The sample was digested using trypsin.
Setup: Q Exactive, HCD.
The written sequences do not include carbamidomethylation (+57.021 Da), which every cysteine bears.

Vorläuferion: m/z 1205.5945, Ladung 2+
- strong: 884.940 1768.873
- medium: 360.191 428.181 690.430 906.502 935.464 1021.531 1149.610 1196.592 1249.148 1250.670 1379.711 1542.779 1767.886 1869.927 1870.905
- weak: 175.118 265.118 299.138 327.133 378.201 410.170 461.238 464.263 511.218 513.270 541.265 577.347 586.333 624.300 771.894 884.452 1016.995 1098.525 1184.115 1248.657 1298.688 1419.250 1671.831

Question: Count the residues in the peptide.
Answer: Number of residues: 20.

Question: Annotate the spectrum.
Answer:
ion	m/z
y_1	175.118
y_4	464.263
y_5	577.347
y_6	690.430
y_8	906.502
y_9	1021.531
y_11	1250.670
y_12	1379.711
y_13	1542.779
y_13++	771.894
y_14	1671.831
y_15	1768.873
y_15++	884.940
y_16	1869.927
y_16++	935.464
y_17++	1016.995
y_18++	1098.525
b_3	378.201
b_4	541.265
b_3-H2O	360.191
b_5-H2O	624.300
a_4	513.270
p-H2O++	1196.592
TY internal	265.118
YY-CO internal	299.138
YY internal	327.133
TYY-H2O internal	410.170
TYY internal	428.181

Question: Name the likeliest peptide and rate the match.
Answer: LTYYTPEYQ(deam)TKDTDILAAFR [near certain]

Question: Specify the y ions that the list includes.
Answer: y1, y4, y5, y6, y8, y9, y11, y12, y13, y14, y15, y16, y17 and y18.